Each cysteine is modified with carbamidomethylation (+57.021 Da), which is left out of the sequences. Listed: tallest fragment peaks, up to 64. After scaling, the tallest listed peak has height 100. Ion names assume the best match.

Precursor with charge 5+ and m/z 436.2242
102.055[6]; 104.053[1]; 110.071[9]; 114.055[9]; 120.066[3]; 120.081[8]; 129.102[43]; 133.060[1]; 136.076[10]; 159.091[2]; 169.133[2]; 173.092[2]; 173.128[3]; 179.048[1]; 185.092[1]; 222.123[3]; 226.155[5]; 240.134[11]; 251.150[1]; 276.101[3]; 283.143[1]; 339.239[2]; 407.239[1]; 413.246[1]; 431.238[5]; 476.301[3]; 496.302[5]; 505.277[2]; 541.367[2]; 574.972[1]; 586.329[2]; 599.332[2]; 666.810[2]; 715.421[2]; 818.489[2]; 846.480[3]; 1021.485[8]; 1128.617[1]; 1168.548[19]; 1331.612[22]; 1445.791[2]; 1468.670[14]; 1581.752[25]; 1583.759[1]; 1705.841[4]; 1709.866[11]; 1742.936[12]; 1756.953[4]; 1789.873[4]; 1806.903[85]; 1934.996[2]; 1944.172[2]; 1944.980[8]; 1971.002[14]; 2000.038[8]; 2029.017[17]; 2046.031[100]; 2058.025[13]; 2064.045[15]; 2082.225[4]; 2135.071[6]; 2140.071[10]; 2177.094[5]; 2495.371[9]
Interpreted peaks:
ion	m/z
y1 +T	120.066
y9	1021.485
y10 +F	1168.548
y11 +Y	1331.612
y12 +H	1468.670
y13 +L	1581.752
y14 +K	1709.866
y15 +P	1806.903
y16 +K	1934.996
y17 +E	2064.045
b1 +[Acetyl]-A	114.055
b7	846.480
b8²⁺ +Y	505.277
b16	1971.002
b17 +S	2058.025
y1-H2O	102.055
y15-NH3	1789.873
y17-H2O	2046.031
a7	818.489
precursor	2177.094
KP internal	226.155
LH internal	251.150
PKL internal	339.239
imm(M)	104.053
imm(H)	110.071
imm(F)	120.081
imm(Y)	136.076
Interpretation: [Acetyl]-AEKPKLHYFNARGRMEST (0.99)
Modifications: acetylation on the N-terminus
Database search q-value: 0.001
Protein's organism: Homo sapiens
Neutral mass: 2176.085 Da
Order not fixed by the main ion series: N10-E16

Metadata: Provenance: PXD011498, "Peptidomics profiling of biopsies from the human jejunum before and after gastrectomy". Sample from Homo sapiens. Sample conditions: material: jejunum biopsy tissue; extract: peptides, guanidine HCl homogenate, acetonitrile precipitation, HLB solid phase extraction, reduced and alkylated. Enzyme: none (no digestion step). For these measurements the instrument was Q Exactive.